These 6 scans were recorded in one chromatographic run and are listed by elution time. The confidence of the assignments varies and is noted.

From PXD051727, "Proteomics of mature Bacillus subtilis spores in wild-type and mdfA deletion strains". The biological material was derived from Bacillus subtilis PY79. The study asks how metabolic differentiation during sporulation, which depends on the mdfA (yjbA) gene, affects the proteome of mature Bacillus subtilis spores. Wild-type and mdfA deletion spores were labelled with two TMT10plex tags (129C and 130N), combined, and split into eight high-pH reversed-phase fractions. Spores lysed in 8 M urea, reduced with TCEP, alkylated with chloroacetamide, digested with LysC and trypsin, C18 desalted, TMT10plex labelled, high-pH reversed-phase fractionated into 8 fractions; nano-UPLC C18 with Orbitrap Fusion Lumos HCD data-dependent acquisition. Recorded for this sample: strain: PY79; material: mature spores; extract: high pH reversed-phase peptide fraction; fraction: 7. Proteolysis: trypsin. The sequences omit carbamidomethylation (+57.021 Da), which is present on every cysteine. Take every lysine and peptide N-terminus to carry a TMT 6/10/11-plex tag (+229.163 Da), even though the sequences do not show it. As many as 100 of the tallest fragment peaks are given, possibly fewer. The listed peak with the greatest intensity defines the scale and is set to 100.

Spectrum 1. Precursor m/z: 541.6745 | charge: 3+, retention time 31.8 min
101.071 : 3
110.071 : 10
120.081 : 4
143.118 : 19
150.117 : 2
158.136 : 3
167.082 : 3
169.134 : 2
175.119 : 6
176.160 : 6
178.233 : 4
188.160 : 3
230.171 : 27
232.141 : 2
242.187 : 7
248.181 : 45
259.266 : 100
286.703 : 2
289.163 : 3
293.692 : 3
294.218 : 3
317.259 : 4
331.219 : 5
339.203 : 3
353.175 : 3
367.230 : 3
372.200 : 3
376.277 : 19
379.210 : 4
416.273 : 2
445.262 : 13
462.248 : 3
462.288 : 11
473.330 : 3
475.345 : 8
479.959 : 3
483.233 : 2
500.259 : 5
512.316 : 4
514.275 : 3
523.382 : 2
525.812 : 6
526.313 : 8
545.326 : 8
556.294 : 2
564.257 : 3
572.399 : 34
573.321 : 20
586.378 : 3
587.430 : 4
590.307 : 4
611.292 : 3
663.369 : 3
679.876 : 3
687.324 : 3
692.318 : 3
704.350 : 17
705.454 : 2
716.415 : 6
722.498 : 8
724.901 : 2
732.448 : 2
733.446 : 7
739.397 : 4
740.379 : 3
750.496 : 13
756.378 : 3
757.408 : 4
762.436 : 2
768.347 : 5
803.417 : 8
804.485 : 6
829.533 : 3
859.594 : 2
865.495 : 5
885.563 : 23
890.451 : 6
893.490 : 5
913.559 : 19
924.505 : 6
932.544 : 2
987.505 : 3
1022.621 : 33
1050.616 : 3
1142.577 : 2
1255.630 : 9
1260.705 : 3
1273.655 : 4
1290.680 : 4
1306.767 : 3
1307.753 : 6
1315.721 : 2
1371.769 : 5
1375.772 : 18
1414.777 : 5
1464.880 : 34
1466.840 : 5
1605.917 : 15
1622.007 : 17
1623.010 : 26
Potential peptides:
* KYYHPVK with an M+1 precursor (98%)
Chemical formula: C70[13C]12H127N14[15N]3O16 | Matched intensity: 32% | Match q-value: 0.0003 | Protein: Ribosomal protein L11 methyltransferase (prmA, P54460) | Precursor neutral mass: 1622.002 Da (M+1 peak)
Identified fragments: imm. H at 110.07, tag ion at 230.17, y3++ at 286.70, b1++ at 294.22, y1 at 376.28, y2 at 475.35, b4++ at 525.81, b4++ isotope at 526.31, y3 at 572.40, b1 at 587.43, a2 at 722.50, b2 at 750.50, a3 at 885.56, b3 at 913.56, a4 at 1022.62, b4 at 1050.62, parent at 1622.01, parent isotope at 1623.01

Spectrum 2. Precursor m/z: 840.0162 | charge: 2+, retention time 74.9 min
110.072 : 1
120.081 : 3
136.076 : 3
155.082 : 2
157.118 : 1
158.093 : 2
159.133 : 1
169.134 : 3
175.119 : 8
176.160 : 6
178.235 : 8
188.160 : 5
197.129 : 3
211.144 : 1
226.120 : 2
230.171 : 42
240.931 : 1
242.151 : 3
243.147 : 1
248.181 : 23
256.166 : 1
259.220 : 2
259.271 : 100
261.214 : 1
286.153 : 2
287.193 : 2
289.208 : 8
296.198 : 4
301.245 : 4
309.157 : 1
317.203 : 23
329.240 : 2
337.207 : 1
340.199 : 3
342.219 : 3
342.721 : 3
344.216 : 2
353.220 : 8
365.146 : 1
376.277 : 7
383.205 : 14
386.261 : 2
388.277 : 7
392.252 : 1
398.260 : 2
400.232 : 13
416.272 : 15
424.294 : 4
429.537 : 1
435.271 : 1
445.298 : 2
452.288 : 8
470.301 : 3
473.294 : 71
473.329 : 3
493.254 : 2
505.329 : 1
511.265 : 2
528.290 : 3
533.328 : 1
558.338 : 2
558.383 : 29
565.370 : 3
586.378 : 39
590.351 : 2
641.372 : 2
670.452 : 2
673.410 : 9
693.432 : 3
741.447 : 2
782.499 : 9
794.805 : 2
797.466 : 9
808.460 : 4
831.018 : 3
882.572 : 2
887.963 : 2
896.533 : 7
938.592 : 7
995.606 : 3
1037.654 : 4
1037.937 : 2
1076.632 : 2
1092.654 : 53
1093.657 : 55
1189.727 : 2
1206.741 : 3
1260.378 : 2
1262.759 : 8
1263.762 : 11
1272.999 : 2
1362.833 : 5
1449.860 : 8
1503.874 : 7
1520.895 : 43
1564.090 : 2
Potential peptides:
* SVGIPVVGVIQPGAR with an M+1 precursor (99%)
Chemical formula: C73[13C]4H133N20[15N]O20 | Matched intensity: 59% | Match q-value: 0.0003 | Protein: Glutamate racemase 1 (racE, P94556) | Precursor neutral mass: 1678.018 Da (M+1 peak)
Identified fragments: y1-NH3 at 158.09, y1 at 175.12, internal-PGA at 226.12, tag ion at 230.17, internal-VVG at 256.17, y3-NH3 at 286.15, a1 at 289.21, internal-PVV at 296.20, b1 at 317.20, internal-PVVG at 353.22, y4-NH3 at 383.21, a2 at 388.28, b2-H2O at 398.26, y4 at 400.23, b2 at 416.27, a3 at 445.30, internal-PVVGV at 452.29, b3 at 473.29, y5-NH3 at 511.27, y5 at 528.29, a4 at 558.38, internal-PVVGVI at 565.37, b4 at 586.38, y6 at 641.37, b6 at 782.50, y8 at 797.47, y9 at 896.53, b8 at 938.59, y10 at 995.61, b9 at 1037.65, y11 at 1092.65, y11 isotope at 1093.66, y13 at 1262.76, y13 isotope at 1263.76

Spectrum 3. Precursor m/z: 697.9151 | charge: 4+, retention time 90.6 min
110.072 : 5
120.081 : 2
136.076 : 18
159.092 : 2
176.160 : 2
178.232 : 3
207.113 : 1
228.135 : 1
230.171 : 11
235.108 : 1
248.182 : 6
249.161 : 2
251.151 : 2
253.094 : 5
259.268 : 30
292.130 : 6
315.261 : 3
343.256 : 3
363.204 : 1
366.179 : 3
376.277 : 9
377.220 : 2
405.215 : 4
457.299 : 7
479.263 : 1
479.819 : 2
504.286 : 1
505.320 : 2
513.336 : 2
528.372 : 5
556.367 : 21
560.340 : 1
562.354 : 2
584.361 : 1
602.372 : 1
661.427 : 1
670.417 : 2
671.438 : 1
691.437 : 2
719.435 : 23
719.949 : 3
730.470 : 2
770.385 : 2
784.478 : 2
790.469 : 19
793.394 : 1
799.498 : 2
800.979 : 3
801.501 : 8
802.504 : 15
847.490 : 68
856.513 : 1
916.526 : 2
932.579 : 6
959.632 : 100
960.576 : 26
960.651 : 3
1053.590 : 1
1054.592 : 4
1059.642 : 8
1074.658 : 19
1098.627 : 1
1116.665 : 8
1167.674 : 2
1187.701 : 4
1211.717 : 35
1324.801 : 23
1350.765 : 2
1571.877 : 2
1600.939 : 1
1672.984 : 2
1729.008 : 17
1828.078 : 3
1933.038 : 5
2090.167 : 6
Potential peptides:
* LNVYAGLVGAYIIHDPKEK with an M+1 precursor (99%)
Chemical formula: C122[13C]12H214N27[15N]3O33 | Matched intensity: 79% | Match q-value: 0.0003 | Protein: Laccase (cotA, P07788) | Precursor neutral mass: 2787.631 Da (M+1 peak)
Identified fragments: imm. H at 110.07, imm. Y at 136.08, internal-YA-CO at 207.11, internal-VGA at 228.14, tag ion at 230.17, internal-YA at 235.11, internal-IH at 251.15, internal-HD at 253.09, internal-YAG at 292.13, a1 at 315.26, b1 at 343.26, internal-IHD at 366.18, y1 at 376.28, internal-YAGL at 405.22, b2 at 457.30, internal-IIHD at 479.26, y2 at 505.32, a3 at 528.37, b3 at 556.37, internal-PKE at 584.36, a4 at 691.44, b4 at 719.44, b5 at 790.47, y9++ at 800.98, b6 at 847.49, a7 at 932.58, y4 at 959.63, b7 at 960.58, b8 at 1059.64, y5 at 1074.66, b9 at 1116.67, b10 at 1187.70, y6 at 1211.72, y7 at 1324.80, b11 at 1350.77, y9 at 1600.94, y11 at 1729.01, y12 at 1828.08

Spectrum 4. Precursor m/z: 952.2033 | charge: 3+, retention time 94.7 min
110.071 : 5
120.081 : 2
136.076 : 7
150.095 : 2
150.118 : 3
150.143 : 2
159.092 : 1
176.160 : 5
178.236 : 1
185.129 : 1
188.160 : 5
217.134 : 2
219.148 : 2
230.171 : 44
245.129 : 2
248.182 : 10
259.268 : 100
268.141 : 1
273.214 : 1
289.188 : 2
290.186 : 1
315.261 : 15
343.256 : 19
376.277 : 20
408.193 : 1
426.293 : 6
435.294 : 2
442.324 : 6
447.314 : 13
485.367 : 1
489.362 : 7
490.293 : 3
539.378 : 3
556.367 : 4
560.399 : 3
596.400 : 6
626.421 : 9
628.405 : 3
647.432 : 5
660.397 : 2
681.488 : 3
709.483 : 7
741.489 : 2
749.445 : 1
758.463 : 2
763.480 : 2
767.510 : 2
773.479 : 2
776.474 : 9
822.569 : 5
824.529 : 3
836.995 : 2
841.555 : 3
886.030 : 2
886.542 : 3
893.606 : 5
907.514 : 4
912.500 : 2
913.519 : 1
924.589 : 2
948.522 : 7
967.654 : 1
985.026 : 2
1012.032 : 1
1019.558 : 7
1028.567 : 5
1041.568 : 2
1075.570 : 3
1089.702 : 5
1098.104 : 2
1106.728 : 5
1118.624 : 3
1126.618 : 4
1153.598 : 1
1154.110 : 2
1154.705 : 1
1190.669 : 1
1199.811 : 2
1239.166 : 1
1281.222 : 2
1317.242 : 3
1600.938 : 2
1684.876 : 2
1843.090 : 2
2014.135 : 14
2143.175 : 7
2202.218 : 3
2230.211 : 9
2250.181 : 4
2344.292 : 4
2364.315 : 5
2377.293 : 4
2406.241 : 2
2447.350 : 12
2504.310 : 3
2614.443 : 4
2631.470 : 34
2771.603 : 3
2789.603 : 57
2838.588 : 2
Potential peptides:
* LM(ox)LGILAGRPFYSAVAGDESIAK with an M+1 precursor (35%)
Precursor neutral mass: 2853.588 Da (M+1 peak)
Identified fragments: imm. F at 120.08, imm. Y at 136.08, tag ion at 230.17, a1 at 315.26, b1 at 343.26, y1 at 376.28, internal-PFY at 408.19, b2-CH4SO at 426.29, y2 at 447.31, b2 at 490.29, b3-CH4SO at 539.38, y3 at 560.40, b4-CH4SO at 596.40, y4 at 647.43, b4 at 660.40, b5-CH4SO at 709.48, y5-H2O at 758.46, b5 at 773.48, y5 at 776.47, b6-CH4SO at 822.57, b7-CH4SO at 893.61, y7 at 948.52, y8 at 1019.56, b9-CH4SO at 1106.73, y9 at 1118.62, b13-CH4SO at 1600.94, b18-CH4SO at 2014.14, b19-CH4SO at 2143.18, b20-CH4SO at 2230.21, y21 at 2364.32, y22-CH4SO at 2447.35

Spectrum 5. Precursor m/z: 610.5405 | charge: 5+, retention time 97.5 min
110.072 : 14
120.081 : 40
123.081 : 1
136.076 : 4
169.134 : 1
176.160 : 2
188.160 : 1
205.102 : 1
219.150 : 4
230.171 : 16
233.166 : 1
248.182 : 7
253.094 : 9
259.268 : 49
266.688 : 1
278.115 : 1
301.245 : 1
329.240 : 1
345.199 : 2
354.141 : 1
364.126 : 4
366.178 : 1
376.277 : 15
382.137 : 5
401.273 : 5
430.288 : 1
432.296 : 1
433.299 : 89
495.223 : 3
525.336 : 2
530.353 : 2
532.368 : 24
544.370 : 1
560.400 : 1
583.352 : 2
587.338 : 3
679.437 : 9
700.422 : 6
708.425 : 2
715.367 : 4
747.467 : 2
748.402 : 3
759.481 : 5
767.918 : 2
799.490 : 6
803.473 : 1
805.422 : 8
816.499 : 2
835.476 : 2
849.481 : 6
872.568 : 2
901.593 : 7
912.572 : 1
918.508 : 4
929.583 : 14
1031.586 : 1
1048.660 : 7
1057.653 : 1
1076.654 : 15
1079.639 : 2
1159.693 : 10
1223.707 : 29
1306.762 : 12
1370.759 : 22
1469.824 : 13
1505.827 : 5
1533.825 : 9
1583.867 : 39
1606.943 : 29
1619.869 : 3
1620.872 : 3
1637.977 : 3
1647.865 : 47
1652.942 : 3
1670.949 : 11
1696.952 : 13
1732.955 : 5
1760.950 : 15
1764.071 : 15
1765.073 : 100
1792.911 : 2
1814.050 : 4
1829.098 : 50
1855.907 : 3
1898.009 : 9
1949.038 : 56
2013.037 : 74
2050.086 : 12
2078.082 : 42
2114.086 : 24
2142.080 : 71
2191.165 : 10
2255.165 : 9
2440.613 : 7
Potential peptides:
* DKGGIFM(ox)FYNIHDELLFVGK with an M+2 precursor (99%)
Chemical formula: C135[13C]12H223N28[15N]3O36S | Matched intensity: 65% | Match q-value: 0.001 | Protein: Uncharacterized protein YurQ (yurQ, O32158) | Precursor neutral mass: 3047.666 Da (M+2 peak)
Identified fragments: imm. H at 110.07, imm. F at 120.08, imm. Y at 136.08, tag ion at 230.17, internal-HD at 253.09, y3++ at 266.69, internal-YN at 278.12, b1 at 345.20, internal-HDE-H2O at 364.13, internal-IHD at 366.18, y1 at 376.28, internal-HDE at 382.14, y2 at 433.30, internal-IHDE at 495.22, y3 at 532.37, y4 at 679.44, b3 at 759.48, b4 at 816.50, a5 at 901.59, b5 at 929.58, a6 at 1048.66, b6 at 1076.65, b7-CH4SO at 1159.69, b8-CH4SO at 1306.76, b8 at 1370.76, b9-CH4SO at 1469.82, a9 at 1505.83, b9 at 1533.83, b10-CH4SO at 1583.87, a10 at 1619.87, a10 isotope at 1620.87, b10 at 1647.87, b11-CH4SO at 1696.95, a11 at 1732.96, b11 at 1760.95, b12 at 1898.01, b13-CH4SO at 1949.04, b13 at 2013.04, b14-CH4SO at 2078.08, a14 at 2114.09, b14 at 2142.08, b15-CH4SO at 2191.17, b15 at 2255.17

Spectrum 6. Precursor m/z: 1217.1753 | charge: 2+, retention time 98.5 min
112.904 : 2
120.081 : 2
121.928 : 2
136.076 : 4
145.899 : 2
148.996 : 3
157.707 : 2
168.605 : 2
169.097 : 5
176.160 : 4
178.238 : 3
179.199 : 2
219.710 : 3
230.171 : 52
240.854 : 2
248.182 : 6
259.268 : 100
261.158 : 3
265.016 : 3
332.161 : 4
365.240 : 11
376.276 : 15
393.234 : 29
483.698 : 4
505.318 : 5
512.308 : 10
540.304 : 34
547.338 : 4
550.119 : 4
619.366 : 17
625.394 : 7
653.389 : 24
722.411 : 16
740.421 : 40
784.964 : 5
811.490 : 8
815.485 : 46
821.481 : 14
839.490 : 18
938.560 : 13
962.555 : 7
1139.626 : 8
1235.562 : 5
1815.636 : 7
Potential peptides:
* YFLSVVSNPAYFPVNEK with an M+1 precursor (99%)
Chemical formula: C111[13C]8H176N22[15N]2O30 | Matched intensity: 70% | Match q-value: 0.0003 | Protein: Dipeptide-binding protein DppE (dppE, P26906) | Precursor neutral mass: 2432.336 Da (M+1 peak)
Identified fragments: imm. F at 120.08, imm. Y at 136.08, internal-PA at 169.10, tag ion at 230.17, internal-PAY at 332.16, a1 at 365.24, y1 at 376.28, b1 at 393.23, y2 at 505.32, a2 at 512.31, b2 at 540.30, y3 at 619.37, a3 at 625.39, b3 at 653.39, b4-H2O at 722.41, b4 at 740.42, a5 at 811.49, y5 at 815.49, b5-H2O at 821.48, b5 at 839.49, b6 at 938.56, y6 at 962.56, b8 at 1139.63